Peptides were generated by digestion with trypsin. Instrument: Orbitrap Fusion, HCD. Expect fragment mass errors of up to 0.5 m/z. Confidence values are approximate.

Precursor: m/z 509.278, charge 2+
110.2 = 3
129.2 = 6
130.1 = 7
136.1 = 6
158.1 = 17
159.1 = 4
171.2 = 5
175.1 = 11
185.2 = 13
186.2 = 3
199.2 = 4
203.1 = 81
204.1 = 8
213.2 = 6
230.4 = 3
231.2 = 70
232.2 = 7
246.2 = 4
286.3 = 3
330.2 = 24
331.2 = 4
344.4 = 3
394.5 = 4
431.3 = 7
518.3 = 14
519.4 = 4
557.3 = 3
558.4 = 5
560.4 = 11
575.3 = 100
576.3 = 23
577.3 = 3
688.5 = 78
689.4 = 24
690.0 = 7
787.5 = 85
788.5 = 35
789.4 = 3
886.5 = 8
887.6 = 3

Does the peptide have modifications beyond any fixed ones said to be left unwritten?
No, there is none to report.

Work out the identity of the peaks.
y1-NH3 158.1
y1 175.1
a2 203.1
b2-H2O 213.2
b2 231.2
y2-NH3 286.3
b3 330.2
y8++ 394.5
y4 431.3
y5 518.3
y5 isotope 519.4
y6-H2O 557.3
y6-NH3 558.4
y6 575.3
y6 isotope 576.3
y7 688.5
y7 isotope 689.4
y8 787.5
y8 isotope 788.5
y9 886.5
y9 isotope 887.6

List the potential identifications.
MVVLGSGAQR (confidence 99%)

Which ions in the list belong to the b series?
b2 and b3.

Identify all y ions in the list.
y1, y4, y5, y6, y7, y8 and y9.